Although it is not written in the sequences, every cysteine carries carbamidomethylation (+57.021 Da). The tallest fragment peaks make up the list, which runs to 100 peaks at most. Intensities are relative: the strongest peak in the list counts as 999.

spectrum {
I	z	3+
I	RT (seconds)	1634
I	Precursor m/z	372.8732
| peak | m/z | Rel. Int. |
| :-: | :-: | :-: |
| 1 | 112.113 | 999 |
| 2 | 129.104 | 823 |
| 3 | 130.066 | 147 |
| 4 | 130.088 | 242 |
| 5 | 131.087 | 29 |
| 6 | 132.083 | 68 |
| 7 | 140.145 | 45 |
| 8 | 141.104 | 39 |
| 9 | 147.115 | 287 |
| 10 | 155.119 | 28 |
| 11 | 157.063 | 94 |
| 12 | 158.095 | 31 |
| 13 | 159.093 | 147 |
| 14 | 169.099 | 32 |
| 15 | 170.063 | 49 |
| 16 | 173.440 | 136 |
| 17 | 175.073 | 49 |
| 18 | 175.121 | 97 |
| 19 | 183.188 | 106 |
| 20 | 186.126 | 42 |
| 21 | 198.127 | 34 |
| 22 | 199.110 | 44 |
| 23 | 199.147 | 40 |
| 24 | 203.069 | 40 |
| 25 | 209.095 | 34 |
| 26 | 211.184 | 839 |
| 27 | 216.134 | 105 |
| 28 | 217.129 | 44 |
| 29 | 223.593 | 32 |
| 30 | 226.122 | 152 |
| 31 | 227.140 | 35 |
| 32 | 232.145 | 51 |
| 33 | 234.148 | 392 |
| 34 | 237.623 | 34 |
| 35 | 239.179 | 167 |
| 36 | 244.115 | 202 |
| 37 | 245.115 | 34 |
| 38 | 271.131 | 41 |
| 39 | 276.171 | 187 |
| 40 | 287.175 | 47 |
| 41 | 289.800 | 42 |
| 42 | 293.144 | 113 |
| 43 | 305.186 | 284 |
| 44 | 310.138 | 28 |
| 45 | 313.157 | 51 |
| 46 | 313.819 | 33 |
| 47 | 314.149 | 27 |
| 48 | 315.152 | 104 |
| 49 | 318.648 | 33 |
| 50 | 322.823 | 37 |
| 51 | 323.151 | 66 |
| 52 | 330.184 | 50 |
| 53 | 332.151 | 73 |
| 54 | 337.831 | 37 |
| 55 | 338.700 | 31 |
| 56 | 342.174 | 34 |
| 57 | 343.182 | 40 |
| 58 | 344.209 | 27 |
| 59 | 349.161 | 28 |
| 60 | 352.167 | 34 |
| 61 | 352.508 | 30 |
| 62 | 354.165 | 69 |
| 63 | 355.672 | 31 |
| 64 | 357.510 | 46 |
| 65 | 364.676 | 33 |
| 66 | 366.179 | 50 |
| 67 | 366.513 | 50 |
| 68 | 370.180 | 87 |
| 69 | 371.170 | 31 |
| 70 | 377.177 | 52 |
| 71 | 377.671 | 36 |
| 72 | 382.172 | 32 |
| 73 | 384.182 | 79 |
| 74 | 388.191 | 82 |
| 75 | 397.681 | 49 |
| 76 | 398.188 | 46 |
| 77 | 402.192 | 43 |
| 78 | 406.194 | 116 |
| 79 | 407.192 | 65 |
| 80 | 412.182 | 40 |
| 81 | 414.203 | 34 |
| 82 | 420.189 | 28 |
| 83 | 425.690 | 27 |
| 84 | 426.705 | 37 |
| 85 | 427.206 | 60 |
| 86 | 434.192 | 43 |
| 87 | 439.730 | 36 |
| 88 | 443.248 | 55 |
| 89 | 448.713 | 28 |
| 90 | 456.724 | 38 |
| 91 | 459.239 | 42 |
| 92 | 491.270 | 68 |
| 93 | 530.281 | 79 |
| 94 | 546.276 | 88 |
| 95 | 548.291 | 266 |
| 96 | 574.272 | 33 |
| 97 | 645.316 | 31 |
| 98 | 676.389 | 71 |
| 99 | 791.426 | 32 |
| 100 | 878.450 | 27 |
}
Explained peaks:
m/z 147.115: y1
m/z 234.148: y2
m/z 305.186: y3
m/z 491.270: y4
m/z 548.291: y5
m/z 676.389: y6
m/z 338.700: y6²⁺
m/z 878.450: y8
m/z 439.730: y8²⁺
m/z 239.179: b2
m/z 129.104: y1-H2O
m/z 130.088: y1-NH3
m/z 287.175: y3-H2O
m/z 237.623: y4-NH3²⁺
m/z 530.281: y5-H2O
m/z 330.184: y6-NH3²⁺
m/z 276.171: b5-H2O²⁺
m/z 211.184: a2
m/z 315.152: internal GWA
m/z 388.191: internal SDKG
m/z 443.248: internal KGWA
m/z 159.093: W immonium
Likeliest peptide: (+26)-VLSDKGWASK
Probability correct: 0.85
Not ruled out: nothing close
Calculated mass: 1115.5975 Da; Precursor mass error: +0.2 ppm; Share of listed intensity explained: 46%; Backbone bonds with an ion: 7 of 9; Source protein: Elongation factor Tu (tuf, Q8R603); Position in protein: 35-44; Organism: Fusobacterium nucleatum; Observed mass: 1115.598 Da; Order not shown by the fragments: V1-L2, S3-D4

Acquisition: The sample material stems from Fusobacterium nucleatum subsp. nucleatum ATCC 23726. Experimental condition: strain: ATCC 23726. Digest: trypsin. Instrument used: Orbitrap Fusion. Fragmentation used: HCD.